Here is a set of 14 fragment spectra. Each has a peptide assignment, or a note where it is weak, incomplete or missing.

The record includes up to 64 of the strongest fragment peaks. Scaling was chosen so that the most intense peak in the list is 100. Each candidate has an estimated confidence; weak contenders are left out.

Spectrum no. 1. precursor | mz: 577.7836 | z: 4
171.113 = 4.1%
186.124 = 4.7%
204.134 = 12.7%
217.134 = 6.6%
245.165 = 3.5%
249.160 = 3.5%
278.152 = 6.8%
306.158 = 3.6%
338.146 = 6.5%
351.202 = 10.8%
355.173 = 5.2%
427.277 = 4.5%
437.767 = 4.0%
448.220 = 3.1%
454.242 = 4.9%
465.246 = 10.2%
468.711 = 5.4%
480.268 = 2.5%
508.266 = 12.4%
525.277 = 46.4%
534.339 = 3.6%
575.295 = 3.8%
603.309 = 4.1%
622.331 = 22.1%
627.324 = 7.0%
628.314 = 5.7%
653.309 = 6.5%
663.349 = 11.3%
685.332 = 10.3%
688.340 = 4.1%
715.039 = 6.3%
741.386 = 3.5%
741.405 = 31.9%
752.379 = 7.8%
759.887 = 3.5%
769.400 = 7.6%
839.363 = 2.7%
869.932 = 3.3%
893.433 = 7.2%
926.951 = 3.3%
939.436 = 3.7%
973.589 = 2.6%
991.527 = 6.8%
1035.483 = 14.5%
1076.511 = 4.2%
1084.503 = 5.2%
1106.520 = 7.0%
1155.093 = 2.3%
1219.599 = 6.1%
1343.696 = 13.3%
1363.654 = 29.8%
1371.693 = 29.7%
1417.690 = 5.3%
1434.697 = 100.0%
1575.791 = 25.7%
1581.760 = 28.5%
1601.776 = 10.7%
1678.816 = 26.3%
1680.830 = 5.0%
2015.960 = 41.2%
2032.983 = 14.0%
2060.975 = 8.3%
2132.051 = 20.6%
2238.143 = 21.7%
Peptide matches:
1) AVMRDPFAM[Carbamidomethyl]RPFFGYNFGK | 0.35
2) AVM[Carbamidomethyl]RDPFAMRPFFGYNFGK | 0.20
3) AVMRD[Carbamidomethyl]PFAMRPFFGYNFGK | 0.15
Fragment annotation under the best match: 171.113 [b2]; 186.124 [y2-H2O]; 204.134 [y2]; 351.202 [y3]; 448.220 [y4-NH3]; 465.246 [y4]; 628.314 [y5]; 653.309 [b16+++]; 685.332 [y6]; 1076.511 [b9]; 1680.830 [b14]

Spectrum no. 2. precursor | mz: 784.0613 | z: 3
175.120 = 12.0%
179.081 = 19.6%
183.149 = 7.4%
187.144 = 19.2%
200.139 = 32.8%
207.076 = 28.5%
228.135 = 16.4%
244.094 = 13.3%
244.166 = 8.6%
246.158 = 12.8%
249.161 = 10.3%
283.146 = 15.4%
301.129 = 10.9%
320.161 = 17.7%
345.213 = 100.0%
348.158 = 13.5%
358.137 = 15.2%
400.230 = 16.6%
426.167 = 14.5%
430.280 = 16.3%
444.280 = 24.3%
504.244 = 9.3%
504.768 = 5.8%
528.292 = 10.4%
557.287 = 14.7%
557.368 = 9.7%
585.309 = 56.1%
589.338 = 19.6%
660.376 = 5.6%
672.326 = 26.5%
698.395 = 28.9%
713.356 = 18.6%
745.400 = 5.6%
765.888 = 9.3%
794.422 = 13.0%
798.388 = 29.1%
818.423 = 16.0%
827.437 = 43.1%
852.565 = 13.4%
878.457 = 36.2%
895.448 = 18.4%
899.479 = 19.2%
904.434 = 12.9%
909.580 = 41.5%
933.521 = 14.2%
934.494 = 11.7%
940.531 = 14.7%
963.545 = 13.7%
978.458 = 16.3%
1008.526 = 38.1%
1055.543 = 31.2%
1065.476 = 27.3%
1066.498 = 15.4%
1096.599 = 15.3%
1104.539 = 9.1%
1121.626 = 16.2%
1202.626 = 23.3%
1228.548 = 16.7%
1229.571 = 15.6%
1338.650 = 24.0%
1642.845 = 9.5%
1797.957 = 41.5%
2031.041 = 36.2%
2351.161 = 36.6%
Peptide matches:
1) VRWDPSGPLLYSC[Carbamidomethyl]C[Carbamidomethyl]LDGVVR via the M+1 peak | 0.90
Matched intensity: 17%
Order not shown by the fragments: V1-D4, P5-G7, C14-D16, G17-V19
Fragment annotation: 175.120 [y1]; 430.280 [y4]; 504.768 [b9++]; 557.287 [b4]; 798.388 [b7]; 818.423 [y7]; 895.448 [b8]; 978.458 [y8]; 1008.526 [b9]; 1065.476 [y9]; 1121.626 [b10]; 1228.548 [y10]

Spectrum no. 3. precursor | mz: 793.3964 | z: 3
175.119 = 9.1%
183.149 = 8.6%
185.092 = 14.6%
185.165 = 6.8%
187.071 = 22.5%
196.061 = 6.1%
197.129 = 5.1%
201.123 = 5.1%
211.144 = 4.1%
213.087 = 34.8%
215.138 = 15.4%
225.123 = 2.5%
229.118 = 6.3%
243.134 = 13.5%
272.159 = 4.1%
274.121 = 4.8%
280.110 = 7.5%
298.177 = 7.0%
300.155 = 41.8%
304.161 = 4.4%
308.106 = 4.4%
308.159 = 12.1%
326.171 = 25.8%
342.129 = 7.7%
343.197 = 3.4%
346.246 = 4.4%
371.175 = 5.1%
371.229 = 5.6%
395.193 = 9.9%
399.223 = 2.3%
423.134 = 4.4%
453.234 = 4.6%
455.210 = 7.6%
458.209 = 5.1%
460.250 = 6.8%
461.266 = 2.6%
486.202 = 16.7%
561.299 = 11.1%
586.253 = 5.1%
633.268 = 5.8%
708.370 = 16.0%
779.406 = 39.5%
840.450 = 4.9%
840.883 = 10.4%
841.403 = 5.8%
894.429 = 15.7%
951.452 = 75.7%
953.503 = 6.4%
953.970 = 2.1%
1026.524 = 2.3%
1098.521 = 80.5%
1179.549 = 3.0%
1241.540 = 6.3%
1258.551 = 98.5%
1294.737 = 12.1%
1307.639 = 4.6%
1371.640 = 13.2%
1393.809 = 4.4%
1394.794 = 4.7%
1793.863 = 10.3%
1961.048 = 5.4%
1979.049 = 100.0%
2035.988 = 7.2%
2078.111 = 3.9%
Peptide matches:
1) ELVELIC[Carbamidomethyl]NVQAMEEALKEMK via the M+1 peak | 0.55
Fragment annotation: 215.138 [a2]; 225.123 [b2-H2O]; 243.134 [b2]; 453.234 [b4-H2O]; 840.883 [y14++]; 953.970 [y16++]; 1307.639 [y11]; 1793.863 [y15]; 2035.988 [y17]

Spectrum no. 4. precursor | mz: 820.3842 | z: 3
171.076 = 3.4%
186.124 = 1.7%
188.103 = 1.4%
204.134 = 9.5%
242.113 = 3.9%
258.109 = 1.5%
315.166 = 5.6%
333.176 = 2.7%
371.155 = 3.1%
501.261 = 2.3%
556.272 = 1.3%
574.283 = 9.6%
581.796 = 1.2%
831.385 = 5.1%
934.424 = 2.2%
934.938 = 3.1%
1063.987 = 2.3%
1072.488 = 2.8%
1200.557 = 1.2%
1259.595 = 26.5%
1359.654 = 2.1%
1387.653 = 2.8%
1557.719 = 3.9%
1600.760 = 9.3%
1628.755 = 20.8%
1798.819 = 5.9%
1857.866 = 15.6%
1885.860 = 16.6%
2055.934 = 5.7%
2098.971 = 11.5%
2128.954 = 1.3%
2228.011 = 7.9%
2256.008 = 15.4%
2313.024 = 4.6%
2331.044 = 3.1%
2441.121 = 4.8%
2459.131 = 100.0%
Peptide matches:
1) GMVGRP[Oxidation]GRP[Oxidation]GFDGAP[Oxidation]GAP[Oxidation]GSP[Oxidation]GAEGK | 0.35
Fragment annotation: 171.076 [internal P[Oxidation]G]; 186.124 [y2-H2O]; 204.134 [y2]; 242.113 [internal GAP[Oxidation]]; 258.109 [internal P[Oxidation]GS]; 315.166 [y3-H2O]; 333.176 [y3]; 371.155 [internal P[Oxidation]GSP[Oxidation]]; 501.261 [b5]; 556.272 [y6-H2O]; 574.283 [y6]; 831.385 [y9]; 934.424 [b20-H2O++]; 1063.987 [b23++]; 1072.488 [y12]; 1200.557 [y14]; 1259.595 [b12]; 1359.654 [a14]; 1387.653 [b14]; 1557.719 [b16]; 1600.760 [a17]; 1628.755 [b17]; 1798.819 [b19]; 1857.866 [a20]; 1885.860 [b20]; 2055.934 [b22]; 2228.011 [a24]; 2256.008 [b24]; 2313.024 [b25]; 2459.131 [precursor]

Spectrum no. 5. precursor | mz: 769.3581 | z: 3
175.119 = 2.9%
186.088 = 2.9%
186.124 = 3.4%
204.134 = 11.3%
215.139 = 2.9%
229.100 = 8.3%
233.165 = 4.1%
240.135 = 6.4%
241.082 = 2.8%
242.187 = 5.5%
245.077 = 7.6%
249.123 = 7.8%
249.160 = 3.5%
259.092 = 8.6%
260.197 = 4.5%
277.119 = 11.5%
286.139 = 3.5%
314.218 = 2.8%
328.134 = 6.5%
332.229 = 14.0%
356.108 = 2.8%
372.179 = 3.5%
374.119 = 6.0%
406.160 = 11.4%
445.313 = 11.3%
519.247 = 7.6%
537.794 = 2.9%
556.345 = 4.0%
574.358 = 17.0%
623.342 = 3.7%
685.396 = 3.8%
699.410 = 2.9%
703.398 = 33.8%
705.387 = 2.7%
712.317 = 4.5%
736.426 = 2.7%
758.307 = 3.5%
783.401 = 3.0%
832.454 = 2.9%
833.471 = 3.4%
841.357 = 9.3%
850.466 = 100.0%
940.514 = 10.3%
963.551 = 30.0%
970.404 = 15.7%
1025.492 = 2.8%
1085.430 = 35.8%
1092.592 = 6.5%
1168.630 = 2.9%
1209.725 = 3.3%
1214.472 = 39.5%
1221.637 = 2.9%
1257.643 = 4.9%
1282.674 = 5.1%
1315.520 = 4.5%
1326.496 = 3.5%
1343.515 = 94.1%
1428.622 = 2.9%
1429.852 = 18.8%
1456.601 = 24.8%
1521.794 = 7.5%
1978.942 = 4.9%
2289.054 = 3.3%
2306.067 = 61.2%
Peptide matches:
1) C[Pyro-carbamidomethyl]LANNREEDEEIFEELKGK | 0.75
Fragment annotation: 186.088 [internal AN]; 186.124 [y2-H2O]; 204.134 [y2]; 229.100 [a2]; 241.082 [internal EE-H2O]; 242.187 [internal LK]; 245.077 [internal ED]; 249.123 [internal FE-CO]; 259.092 [internal EE]; 277.119 [internal FE]; 314.218 [y3-H2O]; 328.134 [b3]; 332.229 [y3]; 356.108 [internal EED-H2O]; 372.179 [internal EEI]; 374.119 [internal EED]; 406.160 [internal FEE]; 445.313 [y4]; 519.247 [internal EEIF]; 537.794 [y9-H2O++]; 556.345 [y5-H2O]; 574.358 [y5]; 703.398 [y6]; 712.317 [b6]; 832.454 [y7-H2O]; 841.357 [b7]; 850.466 [y7]; 963.551 [y8]; 970.404 [b8]; 1025.492 [y17++]; 1085.430 [b9]; 1092.592 [y9]; 1214.472 [b10]; 1221.637 [y10]; 1315.520 [a11]; 1326.496 [b11-NH3]; 1343.515 [b11]; 1456.601 [b12]; 1978.942 [y16]; 2306.067 [precursor]

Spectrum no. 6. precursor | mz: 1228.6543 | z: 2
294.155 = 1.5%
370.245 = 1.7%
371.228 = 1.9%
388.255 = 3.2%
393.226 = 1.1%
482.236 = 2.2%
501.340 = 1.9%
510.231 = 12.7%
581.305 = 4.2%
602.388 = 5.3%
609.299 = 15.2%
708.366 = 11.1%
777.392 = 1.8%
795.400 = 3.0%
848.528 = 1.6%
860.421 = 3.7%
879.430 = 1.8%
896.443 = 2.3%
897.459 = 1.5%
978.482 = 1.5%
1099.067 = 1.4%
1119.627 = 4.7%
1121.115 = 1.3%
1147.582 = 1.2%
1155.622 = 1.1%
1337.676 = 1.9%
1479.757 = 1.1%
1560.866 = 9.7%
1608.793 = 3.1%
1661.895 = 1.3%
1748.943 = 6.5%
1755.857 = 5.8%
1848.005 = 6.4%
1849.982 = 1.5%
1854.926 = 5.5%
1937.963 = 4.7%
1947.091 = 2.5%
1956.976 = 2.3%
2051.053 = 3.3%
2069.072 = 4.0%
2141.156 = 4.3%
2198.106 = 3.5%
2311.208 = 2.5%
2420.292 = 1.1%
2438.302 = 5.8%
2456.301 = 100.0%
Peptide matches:
1) SEVH[Carbamidomethyl]VVSTPTKDAAEFVTIQLK | 0.85
Precursor error: -0.7 ppm
Matched intensity: 90%
Order not shown by the fragments: S1-V3, P9-D12
Fragment annotation: 294.155 [internal VH[Carbamidomethyl]]; 370.245 [y3-H2O]; 371.228 [y3-NH3]; 388.255 [y3]; 393.226 [internal VH[Carbamidomethyl]V]; 482.236 [a4]; 501.340 [y4]; 510.231 [b4]; 581.305 [a5]; 602.388 [y5]; 609.299 [b5]; 708.366 [b6]; 777.392 [b7-H2O]; 795.400 [b7]; 848.528 [y7]; 896.443 [b8]; 978.482 [b18++]; 1099.067 [b20++]; 1119.627 [y10]; 1155.622 [b21++]; 1337.676 [b12]; 1479.757 [b14]; 1560.866 [y14]; 1608.793 [b15]; 1661.895 [y15]; 1748.943 [y16]; 1755.857 [b16]; 1848.005 [y17]; 1854.926 [b17]; 1937.963 [b18-H2O]; 1947.091 [y18]; 2051.053 [b19-H2O]; 2069.072 [b19]; 2141.156 [y19]; 2456.301 [precursor]

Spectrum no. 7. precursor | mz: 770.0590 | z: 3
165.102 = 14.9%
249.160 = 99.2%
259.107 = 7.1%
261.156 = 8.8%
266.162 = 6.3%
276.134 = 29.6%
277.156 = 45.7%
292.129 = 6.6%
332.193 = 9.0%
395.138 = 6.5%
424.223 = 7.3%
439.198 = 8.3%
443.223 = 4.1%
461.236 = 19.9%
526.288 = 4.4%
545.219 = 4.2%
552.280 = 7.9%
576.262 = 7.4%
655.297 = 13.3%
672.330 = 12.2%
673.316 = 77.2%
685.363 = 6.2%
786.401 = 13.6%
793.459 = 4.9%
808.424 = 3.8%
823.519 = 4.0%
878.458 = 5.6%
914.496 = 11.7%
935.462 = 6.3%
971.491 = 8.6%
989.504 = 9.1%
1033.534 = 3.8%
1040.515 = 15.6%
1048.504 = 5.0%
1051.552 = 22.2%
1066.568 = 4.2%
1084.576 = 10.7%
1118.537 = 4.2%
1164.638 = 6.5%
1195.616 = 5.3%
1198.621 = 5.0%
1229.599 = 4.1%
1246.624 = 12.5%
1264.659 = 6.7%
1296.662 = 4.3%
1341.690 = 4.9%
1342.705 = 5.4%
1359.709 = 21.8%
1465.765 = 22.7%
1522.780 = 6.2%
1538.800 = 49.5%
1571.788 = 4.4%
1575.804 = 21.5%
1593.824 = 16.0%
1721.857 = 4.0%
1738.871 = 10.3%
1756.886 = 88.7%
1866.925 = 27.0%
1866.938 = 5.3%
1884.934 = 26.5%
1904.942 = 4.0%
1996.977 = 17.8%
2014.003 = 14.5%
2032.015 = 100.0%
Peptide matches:
1) YIFQYQSDVIHKIPN[Deamidated]EANK | 0.99
Precursor error: +0.7 ppm
Matched intensity: 68%
Order not shown by the fragments: Y1-I2, S7-V9, N18-K19
Fragment annotation: 249.160 [a2]; 261.156 [y2]; 266.162 [internal HK]; 276.134 [internal FQ]; 277.156 [b2]; 292.129 [internal QY]; 332.193 [y3]; 424.223 [b3]; 439.198 [internal FQY]; 443.223 [y4-H2O]; 461.236 [y4]; 552.280 [b4]; 576.262 [y5]; 673.316 [y6]; 786.401 [y7]; 914.496 [y8]; 1033.534 [y9-H2O]; 1051.552 [y9]; 1164.638 [y10]; 1465.765 [y13]; 1522.780 [b12]; 1575.804 [y14-H2O]; 1593.824 [y14]; 1738.871 [y15-H2O]; 1756.886 [y15]; 1866.938 [y16-H2O]; 1884.934 [y16]; 2014.003 [y17-H2O]; 2032.015 [y17]

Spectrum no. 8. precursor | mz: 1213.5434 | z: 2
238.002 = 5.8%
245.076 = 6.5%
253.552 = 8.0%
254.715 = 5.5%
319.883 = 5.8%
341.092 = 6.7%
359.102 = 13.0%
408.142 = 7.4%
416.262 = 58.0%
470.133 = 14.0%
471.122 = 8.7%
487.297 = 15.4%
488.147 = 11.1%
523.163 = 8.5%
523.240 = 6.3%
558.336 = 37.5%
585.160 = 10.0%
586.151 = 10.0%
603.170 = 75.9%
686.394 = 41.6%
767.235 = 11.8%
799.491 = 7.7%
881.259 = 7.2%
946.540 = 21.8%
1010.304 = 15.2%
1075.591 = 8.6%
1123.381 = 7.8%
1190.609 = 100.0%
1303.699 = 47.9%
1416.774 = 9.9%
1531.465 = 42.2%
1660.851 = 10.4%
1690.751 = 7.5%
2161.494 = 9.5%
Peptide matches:
1) C[Carbamidomethyl]N[Ammonia-loss]TEDYDELIDEFIQAALQR | 0.75
Fragment annotation: 245.076 [internal ED]; 341.092 [b3-H2O]; 359.102 [b3]; 408.142 [internal EDY]; 416.262 [y3]; 470.133 [b4-H2O]; 471.122 [b4-NH3]; 487.297 [y4]; 488.147 [b4]; 523.163 [internal EDYD]; 558.336 [y5]; 585.160 [b5-H2O]; 586.151 [b5-NH3]; 603.170 [b5]; 686.394 [y6]; 799.491 [y7]; 881.259 [b7]; 946.540 [y8]; 1010.304 [b8]; 1075.591 [y9]; 1123.381 [b9]; 1190.609 [y10]; 1303.699 [y11]; 1416.774 [y12]; 1660.851 [y14]

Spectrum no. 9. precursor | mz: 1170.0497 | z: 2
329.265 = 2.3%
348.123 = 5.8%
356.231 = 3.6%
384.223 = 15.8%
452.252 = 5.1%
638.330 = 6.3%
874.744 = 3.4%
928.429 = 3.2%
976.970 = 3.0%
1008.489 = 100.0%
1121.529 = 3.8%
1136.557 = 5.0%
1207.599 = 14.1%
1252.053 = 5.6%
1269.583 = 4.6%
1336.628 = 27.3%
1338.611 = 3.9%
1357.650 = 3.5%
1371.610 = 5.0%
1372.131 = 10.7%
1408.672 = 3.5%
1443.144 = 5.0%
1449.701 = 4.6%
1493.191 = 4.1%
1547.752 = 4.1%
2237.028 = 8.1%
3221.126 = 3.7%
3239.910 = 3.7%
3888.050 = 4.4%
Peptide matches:
1) SDVTMDLQIEAQPSWWSFAK | 0.90
Precursor error: -3.9 ppm
Matched intensity: 62%
Order not shown by the fragments: S1-Q8, P13-W15, S17-K20
Fragment annotation: 348.123 [internal TMD]; 452.252 [y4]; 638.330 [y5]; 1008.489 [y8]; 1136.557 [y9]; 1207.599 [y10]; 1336.628 [y11]; 1449.701 [y12]

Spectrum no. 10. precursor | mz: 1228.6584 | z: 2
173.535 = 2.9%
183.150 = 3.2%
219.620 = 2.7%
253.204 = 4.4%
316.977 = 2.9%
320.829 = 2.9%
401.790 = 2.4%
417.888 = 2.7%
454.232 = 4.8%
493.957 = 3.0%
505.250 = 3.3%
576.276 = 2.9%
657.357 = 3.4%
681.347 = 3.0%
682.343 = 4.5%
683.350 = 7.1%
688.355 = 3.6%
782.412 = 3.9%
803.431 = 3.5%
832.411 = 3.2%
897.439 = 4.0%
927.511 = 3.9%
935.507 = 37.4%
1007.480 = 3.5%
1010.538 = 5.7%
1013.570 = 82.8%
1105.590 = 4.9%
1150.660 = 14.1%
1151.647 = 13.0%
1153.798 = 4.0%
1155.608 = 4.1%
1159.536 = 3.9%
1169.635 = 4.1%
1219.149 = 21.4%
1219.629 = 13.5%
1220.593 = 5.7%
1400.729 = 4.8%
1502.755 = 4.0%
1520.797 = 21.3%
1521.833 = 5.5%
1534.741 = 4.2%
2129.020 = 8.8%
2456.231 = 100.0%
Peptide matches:
1) KKELDEAIQNTHLPAFMGALTK via the M+1 peak | 0.60
Fragment annotation: 927.511 [b8]; 935.507 [y9]; 1219.149 [precursor-H2O++]; 1219.629 [precursor-NH3++]; 1400.729 [y13]; 1520.797 [b13]

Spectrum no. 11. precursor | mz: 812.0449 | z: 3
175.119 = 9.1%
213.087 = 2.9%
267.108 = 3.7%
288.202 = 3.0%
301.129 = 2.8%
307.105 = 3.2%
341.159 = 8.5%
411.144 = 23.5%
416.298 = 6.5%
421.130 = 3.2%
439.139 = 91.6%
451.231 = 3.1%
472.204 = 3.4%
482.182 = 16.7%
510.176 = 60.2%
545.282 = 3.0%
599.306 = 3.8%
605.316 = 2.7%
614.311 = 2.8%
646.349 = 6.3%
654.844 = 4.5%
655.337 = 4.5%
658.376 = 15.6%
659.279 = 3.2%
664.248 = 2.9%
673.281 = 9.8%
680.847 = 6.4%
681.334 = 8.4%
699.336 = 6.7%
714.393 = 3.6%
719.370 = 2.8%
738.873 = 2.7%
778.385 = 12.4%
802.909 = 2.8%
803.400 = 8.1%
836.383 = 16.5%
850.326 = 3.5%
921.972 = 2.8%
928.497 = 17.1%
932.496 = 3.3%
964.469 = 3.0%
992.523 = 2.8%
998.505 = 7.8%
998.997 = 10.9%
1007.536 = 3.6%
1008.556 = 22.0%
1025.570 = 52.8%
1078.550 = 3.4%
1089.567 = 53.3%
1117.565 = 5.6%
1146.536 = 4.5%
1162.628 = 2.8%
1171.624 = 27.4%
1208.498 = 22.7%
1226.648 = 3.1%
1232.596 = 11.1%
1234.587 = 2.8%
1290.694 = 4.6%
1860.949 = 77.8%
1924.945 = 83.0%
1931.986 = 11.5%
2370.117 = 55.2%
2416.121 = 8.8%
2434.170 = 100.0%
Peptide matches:
1) C[Pyro-carbamidomethyl]GTHAPGWMVGAHPTLAQGM[Oxidation]VTR | 0.40
Fragment annotation: 175.119 [y1]; 341.159 [internal PGW]; 411.144 [a4]; 421.130 [b4-H2O]; 439.139 [b4]; 472.204 [internal PGWM]; 482.182 [b9-H2O++]; 510.176 [b5]; 545.282 [y10++]; 605.316 [y11-NH3++]; 664.248 [b7]; 673.281 [b13++]; 714.393 [y7-CH4SO]; 778.385 [y7]; 850.326 [b8]; 992.523 [y9]; 998.505 [y19++]; 1025.570 [y10-CH4SO]; 1089.567 [y10]; 1117.565 [y21++]; 1162.628 [y11-CH4SO]; 1208.498 [b12]; 1226.648 [y11]; 1290.694 [y13-CH4SO]; 1860.949 [y18-CH4SO]; 1924.945 [y18]; 1931.986 [y19-CH4SO]

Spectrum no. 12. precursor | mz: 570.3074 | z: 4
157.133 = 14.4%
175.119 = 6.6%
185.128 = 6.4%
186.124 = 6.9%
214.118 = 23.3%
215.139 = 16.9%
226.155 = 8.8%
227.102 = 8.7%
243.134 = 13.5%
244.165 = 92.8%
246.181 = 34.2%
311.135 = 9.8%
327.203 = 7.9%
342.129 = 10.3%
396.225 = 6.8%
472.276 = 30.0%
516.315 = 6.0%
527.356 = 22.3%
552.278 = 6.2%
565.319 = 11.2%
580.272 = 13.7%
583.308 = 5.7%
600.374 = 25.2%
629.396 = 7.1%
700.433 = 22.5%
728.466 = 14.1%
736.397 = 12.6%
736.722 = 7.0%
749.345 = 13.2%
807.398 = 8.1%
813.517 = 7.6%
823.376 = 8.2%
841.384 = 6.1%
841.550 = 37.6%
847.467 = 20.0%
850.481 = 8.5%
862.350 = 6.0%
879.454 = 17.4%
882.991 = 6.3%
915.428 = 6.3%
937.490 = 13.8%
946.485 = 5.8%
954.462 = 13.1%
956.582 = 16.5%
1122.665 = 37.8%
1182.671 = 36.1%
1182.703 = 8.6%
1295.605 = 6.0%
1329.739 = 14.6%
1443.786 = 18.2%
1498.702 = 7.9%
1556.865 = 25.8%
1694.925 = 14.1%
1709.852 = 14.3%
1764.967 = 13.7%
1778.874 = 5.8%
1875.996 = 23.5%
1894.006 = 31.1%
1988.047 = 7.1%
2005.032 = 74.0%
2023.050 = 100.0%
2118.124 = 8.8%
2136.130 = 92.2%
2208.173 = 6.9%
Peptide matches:
1) AAIEEAHLNFPEDLKKPEVK | 0.75
Fragment annotation: 157.133 [internal AI-CO]; 185.128 [internal AI]; 215.139 [internal IE-CO]; 226.155 [internal KP]; 227.102 [internal PE]; 243.134 [internal IE]; 246.181 [y2]; 342.129 [internal PED]; 472.276 [y4]; 565.319 [y14+++]; 583.308 [internal PEDLK]; 600.374 [y5]; 728.466 [y6]; 736.397 [y19+++]; 841.550 [y7]; 847.467 [y14++]; 882.991 [y15++]; 956.582 [y8]; 1182.671 [y10]; 1329.739 [y11]; 1443.786 [y12]; 1556.865 [y13]; 1764.967 [y15]; 1875.996 [y16-H2O]; 1894.006 [y16]; 2005.032 [y17-H2O]; 2023.050 [y17]; 2118.124 [y18-H2O]; 2136.130 [y18]

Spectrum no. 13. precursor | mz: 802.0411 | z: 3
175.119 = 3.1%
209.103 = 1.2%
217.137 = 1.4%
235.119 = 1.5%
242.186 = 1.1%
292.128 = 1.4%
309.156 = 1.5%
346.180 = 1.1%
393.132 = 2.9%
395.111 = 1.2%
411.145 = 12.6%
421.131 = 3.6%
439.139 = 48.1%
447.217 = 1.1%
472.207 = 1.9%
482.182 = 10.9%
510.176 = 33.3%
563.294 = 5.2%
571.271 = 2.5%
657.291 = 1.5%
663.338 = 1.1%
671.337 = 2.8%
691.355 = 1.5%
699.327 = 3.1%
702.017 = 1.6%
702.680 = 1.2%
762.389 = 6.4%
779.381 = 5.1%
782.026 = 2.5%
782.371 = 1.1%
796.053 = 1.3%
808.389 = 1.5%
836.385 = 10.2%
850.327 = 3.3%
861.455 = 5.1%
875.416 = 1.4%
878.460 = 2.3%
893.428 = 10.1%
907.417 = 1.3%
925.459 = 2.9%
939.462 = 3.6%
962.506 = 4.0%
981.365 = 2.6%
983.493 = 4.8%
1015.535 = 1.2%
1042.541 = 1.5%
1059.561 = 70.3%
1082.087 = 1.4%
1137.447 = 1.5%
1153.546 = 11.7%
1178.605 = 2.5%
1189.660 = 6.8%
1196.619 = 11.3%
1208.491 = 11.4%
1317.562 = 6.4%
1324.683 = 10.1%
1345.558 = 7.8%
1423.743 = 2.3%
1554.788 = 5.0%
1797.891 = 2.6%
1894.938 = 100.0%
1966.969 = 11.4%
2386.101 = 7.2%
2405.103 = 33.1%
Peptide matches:
1) C[Pyro-carbamidomethyl]GTHAPGWMVGAHPTVAQGMVTR | 0.70
Fragment annotation: 175.119 [y1]; 209.103 [internal HA]; 235.119 [internal HP]; 346.180 [y6++]; 411.145 [a4]; 421.131 [b4-H2O]; 439.139 [b4]; 482.182 [b9-H2O++]; 510.176 [b5]; 563.294 [y5]; 571.271 [internal PGWMV]; 691.355 [y6]; 762.389 [y7]; 850.327 [b8]; 861.455 [y8]; 939.462 [y18-NH3++]; 962.506 [y9]; 981.365 [b9]; 983.493 [y19++]; 1042.541 [y10-NH3]; 1059.561 [y10]; 1137.447 [b11]; 1178.605 [y11-H2O]; 1196.619 [y11]; 1208.491 [b12]; 1317.562 [a13]; 1324.683 [y13]; 1345.558 [b13]; 1423.743 [y14]; 1554.788 [y15]; 1797.891 [y17]; 1894.938 [y18]

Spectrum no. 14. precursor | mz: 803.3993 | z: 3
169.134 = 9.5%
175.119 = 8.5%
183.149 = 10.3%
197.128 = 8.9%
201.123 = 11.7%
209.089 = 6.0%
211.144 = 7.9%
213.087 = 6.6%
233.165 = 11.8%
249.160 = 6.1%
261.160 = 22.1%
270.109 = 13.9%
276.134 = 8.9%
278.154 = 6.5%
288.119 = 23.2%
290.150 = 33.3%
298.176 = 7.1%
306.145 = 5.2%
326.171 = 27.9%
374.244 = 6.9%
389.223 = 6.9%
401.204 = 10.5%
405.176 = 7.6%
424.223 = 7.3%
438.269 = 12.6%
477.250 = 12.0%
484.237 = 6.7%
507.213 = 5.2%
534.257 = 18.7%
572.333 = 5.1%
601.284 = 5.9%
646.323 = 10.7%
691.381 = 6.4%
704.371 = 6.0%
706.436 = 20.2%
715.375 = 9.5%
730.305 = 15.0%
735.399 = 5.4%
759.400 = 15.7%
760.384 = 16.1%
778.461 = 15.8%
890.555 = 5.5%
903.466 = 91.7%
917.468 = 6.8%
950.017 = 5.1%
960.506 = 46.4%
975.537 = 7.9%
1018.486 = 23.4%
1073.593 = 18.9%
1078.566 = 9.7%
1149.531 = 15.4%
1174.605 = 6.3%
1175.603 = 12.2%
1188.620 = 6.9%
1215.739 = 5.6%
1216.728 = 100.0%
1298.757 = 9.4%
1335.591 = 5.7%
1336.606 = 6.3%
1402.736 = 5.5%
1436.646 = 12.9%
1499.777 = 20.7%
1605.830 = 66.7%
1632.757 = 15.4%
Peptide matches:
1) FQEIAGLP[Oxidation]VTGEMDPDTIAQMK via the M+1 peak | 0.90
Matched intensity: 27%
Order not shown by the fragments: F1-Q2, I4-G6, P8-V9, G11-E12, P15-D16, T17-I18, A19-Q20, M21-K22
Fragment annotation: 270.109 [internal TGE-H2O]; 276.134 [b2]; 278.154 [y2]; 288.119 [internal TGE]; 401.204 [internal DTIA]; 405.176 [b3]; 477.250 [y4]; 646.323 [b6]; 691.381 [y6]; 759.400 [b7]; 903.466 [y8]; 1018.486 [y9]; 1149.531 [y10]; 1335.591 [y12]; 1436.646 [y13]

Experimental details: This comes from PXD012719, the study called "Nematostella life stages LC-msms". organism=Nematostella vectensis. Digestion was done with trypsin. MS instrument: Q Exactive. Where isotope peaks gave a fragment's charge, it was converted to its singly charged m/z.